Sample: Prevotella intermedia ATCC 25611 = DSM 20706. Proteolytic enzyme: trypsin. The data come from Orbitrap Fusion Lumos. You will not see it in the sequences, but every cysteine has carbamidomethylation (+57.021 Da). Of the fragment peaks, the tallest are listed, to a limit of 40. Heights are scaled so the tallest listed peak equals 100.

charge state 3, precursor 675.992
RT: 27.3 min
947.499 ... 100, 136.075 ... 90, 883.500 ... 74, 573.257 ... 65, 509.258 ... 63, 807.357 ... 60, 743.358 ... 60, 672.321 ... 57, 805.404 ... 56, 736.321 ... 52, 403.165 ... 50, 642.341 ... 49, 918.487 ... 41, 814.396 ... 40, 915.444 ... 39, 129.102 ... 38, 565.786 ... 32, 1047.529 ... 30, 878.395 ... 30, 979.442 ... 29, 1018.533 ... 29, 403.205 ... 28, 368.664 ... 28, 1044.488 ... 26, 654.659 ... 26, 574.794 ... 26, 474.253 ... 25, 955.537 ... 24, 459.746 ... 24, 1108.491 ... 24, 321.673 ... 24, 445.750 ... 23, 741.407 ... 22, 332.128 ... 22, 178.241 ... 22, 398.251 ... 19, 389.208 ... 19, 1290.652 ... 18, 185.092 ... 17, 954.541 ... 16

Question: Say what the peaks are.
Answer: 136.075: Imm-Y | 321.673: b5²⁺ | 368.664: y6²⁺ | 398.251: b3 | 403.205: b6²⁺ | 459.746: b7²⁺ | 509.258: y5-CH4SO | 565.786: b9-H2O²⁺ | 573.257: y5 | 574.794: b9²⁺ | 642.341: b5 | 654.659: parent-CH4SO³⁺ | 672.321: y6-CH4SO | 736.321: y6 | 741.407: b6-CH4SO | 743.358: y7-CH4SO | 805.404: b6 | 807.357: y7 | 814.396: y8-CH4SO | 878.395: y8 | 915.444: y9-CH4SO | 918.487: b7 | 979.442: y9 | 1044.488: y10-CH4SO | 1047.529: b8 | 1108.491: y10 | 1290.652: b11

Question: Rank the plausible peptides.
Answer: LRQPM(+15.99)YLETAAYGHM(+15.99)GR
Confidence in the match: 99%
Likely co-fragmented peptide: SPM(+15.99)APVTM(+15.99)GLASR (2+, m/z 675.33): 185.092: b2 | 332.128: b3 | 403.165: b4 | 947.499: y9 | 1018.533: y10